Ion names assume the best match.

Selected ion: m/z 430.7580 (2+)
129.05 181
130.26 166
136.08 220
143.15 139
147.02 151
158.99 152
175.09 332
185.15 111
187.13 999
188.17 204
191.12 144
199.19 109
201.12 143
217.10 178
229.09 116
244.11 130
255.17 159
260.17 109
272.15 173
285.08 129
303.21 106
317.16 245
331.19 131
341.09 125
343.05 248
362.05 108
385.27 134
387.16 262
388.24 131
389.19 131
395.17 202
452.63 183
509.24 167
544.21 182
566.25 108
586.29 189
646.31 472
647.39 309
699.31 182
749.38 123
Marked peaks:
| m/z | ion |
|---|---|
| 147.02 | y1 +K |
| 260.17 | y2 +L |
| 317.16 | y3 +G |
| 646.31 | y6 +SEL |
| 544.21 | b5 |
| 129.05 | y1-H2O |
| 187.13 | a2 |
Proposed peptides: {"TISELGLK": 0.95}
Formula: C38H69N9O13; Calculated monoisotopic mass: 859.5015 Da; Explained intensity: 30%; Bonds covered: 4 of 7; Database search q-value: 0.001; Species: Trichodesmium erythraeum; Order not fixed by the main ion series: T1-I2, S3-L5

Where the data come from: organism=Trichodesmium erythraeum IMS101. Sample details: strain: IMS101. Proteolysis: trypsin. Recorded on Orbitrap Fusion. The fragment scans are low resolution (about ±0.5 m/z).